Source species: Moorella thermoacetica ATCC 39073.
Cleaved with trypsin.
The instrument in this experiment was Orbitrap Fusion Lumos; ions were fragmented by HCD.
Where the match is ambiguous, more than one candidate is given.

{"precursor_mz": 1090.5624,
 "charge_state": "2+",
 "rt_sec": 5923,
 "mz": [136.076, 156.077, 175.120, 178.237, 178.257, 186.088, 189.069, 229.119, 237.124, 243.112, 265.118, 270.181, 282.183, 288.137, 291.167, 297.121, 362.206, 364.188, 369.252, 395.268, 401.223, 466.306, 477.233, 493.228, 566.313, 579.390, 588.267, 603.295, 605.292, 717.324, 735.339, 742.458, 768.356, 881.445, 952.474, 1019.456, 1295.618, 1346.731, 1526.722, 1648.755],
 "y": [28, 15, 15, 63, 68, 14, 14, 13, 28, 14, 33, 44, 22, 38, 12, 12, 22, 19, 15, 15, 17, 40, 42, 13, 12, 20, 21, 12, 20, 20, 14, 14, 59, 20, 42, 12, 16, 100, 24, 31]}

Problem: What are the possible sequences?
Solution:
#1 TYVEGQGVPALIAIYQDASGK (99%)

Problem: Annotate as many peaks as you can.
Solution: immonium Y = 136.076 | internal GQ = 186.088 | internal VE = 229.119 | a2 = 237.124 | b2 = 265.118 | internal PAL = 282.183 | y3 = 291.167 | y4 = 362.206 | b3 = 364.188 | internal ALIA = 369.252 | internal PALI = 395.268 | internal PALIA = 466.306 | y5 = 477.233 | b4 = 493.228 | internal PALIAI = 579.390 | y6-NH3 = 588.267 | y6 = 605.292 | b7-H2O = 717.324 | b7 = 735.339 | y7 = 768.356 | y8 = 881.445 | y9 = 952.474 | y13 = 1346.731

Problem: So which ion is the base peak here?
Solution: The ion observed at m/z 1346.731 is y13. It represents the last 13 residues (PALIAIYQDASGK), charge 1+.

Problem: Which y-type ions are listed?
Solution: y3, y4, y5, y6, y7, y8, y9 and y13.